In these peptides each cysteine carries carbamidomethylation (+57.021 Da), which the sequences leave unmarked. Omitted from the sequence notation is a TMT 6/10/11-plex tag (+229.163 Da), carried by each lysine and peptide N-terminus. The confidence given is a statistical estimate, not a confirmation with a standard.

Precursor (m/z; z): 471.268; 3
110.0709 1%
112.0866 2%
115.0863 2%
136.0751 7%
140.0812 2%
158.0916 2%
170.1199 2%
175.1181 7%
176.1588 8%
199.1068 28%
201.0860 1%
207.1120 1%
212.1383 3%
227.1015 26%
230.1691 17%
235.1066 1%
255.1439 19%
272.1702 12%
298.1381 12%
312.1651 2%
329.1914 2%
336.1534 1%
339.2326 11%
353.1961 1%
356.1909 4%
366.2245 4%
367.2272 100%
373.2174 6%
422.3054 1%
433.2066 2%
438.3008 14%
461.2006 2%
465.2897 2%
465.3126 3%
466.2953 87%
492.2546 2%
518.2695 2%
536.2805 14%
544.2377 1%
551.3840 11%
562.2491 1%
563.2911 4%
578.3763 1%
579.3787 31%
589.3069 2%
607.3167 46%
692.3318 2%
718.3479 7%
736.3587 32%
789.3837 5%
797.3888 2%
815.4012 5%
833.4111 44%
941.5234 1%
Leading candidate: HVLPEAYTPR
ID confidence: 99%
Close rivals: none in contention
Elemental formula: C62[13C]4H103N16[15N]O17; Theoretical neutral mass: 1410.7822 Da; Explained intensity: 92%; Cleavages seen: 9 of 9; Measured neutral mass: 1410.782 Da; Order taken from the database: none
Identified fragments: y1 (175.1181) | y2 (272.1702) | y3 (373.2174) | y4 (536.2805) | y5 (607.3167) | y6 (736.3587) | y7 (833.4111) | b1 (367.2272) | b2 (466.2953) | b3 (579.3787) | y1-NH3 (158.0916) | y2-NH3 (255.1439) | y3-NH3 (356.1909) | y4-H2O (518.2695) | y5-H2O (589.3069) | y6-H2O (718.3479) | y7-H2O (815.4012) | a1 (339.2326) | a2 (438.3008) | a3 (551.3840) | internal-TP (199.1068) | internal-EA (201.0860) | internal-AY-CO (207.1120) | internal-PE (227.1015) | internal-AY (235.1066) | internal-PEA (298.1381) | internal-AYT (336.1534) | internal-AYTP (433.2066) | internal-PEAY (461.2006) | internal-PEAYT (562.2491) | immonium H (110.0709) | immonium R-NH3 (112.0866) | immonium Y (136.0751) | tag ion (230.1691)

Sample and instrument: The biological material was derived from Nematostella vectensis. Experimental condition: material: decellularized mesoglea (extracellular matrix). Peptides were generated by digestion with trypsin. Mass spectrometer used: Q Exactive.